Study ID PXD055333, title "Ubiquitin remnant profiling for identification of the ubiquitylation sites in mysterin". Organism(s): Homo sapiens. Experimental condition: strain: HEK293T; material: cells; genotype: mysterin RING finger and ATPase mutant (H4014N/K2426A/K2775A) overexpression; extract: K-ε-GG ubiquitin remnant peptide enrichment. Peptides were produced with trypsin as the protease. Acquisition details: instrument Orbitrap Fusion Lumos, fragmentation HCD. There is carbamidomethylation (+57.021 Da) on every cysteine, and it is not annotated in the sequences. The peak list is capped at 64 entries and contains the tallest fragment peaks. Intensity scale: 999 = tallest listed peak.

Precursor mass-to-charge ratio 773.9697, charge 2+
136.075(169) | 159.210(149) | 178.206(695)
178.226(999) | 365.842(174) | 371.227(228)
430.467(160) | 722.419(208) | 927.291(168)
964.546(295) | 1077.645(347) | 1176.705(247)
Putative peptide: VSIAVIK[GG]GLTYLR (90%)
Mods: a diglycine remnant of ubiquitin on K7 | Mass error: +0.4 ppm | Explained intensity: 39% | Cleavages seen: 4 of 12 | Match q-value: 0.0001 | Source protein: Dual specificity mitogen-activated protein kinase kinase 1 (MAP2K1, Q02750) | Measured neutral mass: 1545.925 Da | Order not fixed by the main ion series: V1-A4, G8-R13
Fragment annotation:
136.075(169) <immonium Y> | 159.210(149) <unknown> | 178.206(695) <unknown>
178.226(999) <unknown> | 365.842(174) <unknown> | 371.227(228) <b4>
430.467(160) <unknown> | 722.419(208) <y6> | 927.291(168) <unknown>
964.546(295) <y7> | 1077.645(347) <y8> | 1176.705(247) <y9>